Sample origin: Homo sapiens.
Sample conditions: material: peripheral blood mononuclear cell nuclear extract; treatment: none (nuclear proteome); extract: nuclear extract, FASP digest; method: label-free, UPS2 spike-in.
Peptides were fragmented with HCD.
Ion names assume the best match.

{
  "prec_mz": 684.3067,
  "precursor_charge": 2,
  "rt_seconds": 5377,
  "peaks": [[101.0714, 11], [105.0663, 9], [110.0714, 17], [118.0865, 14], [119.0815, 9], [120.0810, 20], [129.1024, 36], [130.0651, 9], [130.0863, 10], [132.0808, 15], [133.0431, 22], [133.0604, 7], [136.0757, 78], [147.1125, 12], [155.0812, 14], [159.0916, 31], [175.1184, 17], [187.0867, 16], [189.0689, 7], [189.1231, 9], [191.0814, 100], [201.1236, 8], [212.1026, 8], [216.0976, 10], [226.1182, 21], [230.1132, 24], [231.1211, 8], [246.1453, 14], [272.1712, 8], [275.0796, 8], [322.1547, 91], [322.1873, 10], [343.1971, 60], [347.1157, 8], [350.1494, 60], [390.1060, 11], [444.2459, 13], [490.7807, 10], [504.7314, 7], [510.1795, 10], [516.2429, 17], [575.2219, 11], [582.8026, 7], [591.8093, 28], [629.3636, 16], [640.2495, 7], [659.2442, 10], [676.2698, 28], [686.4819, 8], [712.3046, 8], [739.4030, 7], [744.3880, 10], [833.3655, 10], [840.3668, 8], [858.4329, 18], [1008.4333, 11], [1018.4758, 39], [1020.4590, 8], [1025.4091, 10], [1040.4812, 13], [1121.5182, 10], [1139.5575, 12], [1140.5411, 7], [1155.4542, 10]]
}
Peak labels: y1 = 118.0865; imm(C(cam)) = 133.0431; imm(Y) = 136.0757; int(PG) = 155.0812; imm(W) = 159.0916; y2 = 189.1231; int(PGA) = 226.1182; y3 = 246.1453; int(C[Carbamidomethyl]N) = 275.0796; a2 = 322.1547; y4 = 343.1971; int(WC[Carbamidomethyl]) = 347.1157; b2 = 350.1494; int(C[Carbamidomethyl]ND) = 390.1060; y5 = 444.2459; b3 = 510.1795; y7 = 629.3636; y8 = 744.3880; y9 = 858.4329; b8 = 1025.4091
ID: YWC[Carbamidomethyl]NDGKTPGAV
Confidence: secure
Also possible: none close
Precursor error: +0.9 ppm
Matched intensity: 45%
Cleavages seen: 9 of 11
Protein: Lysozyme C (LYZ, P61626)
Location: 81-92
Protein's organism: Homo sapiens
Residues the ladder does not order: Y1-W2, G6-K7